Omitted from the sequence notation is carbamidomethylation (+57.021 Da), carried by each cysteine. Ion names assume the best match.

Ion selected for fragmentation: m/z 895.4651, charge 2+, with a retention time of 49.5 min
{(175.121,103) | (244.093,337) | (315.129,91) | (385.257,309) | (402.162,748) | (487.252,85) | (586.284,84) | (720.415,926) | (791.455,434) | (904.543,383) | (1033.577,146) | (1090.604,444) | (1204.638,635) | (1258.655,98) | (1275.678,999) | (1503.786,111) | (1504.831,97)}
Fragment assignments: 175.121 = y1 +R; 385.257 = y3 +PI; 720.415 = y6 +PTH; 791.455 = y7 +A; 904.543 = y8 +L; 1033.577 = y9 +E; 1090.604 = y10 +G; 1204.638 = y11 +N; 1275.678 = y12 +A; 1503.786 = y14 +DI; 402.162 = b4; 586.284 = b6 +IA; 1258.655 = y12-NH3; 244.093 = QD internal; 315.129 = AQD internal
Sequences that fit:
* SAQDIANGELAPTHPIR (prob. 99%)
Mods: none
Molecular formula: C76H124N24O26
Precursor error: +2.1 ppm
Explained intensity: 97%
Measured neutral mass: 1788.916 Da

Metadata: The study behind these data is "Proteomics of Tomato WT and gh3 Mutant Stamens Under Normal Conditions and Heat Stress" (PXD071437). Sample source (organism): Solanum lycopersicum. Sample conditions: strain: Micro-Tom; material: stamens from 10 mm floral buds. The protein sample was treated with trypsin for digestion. Mass spectrometer: Q Exactive.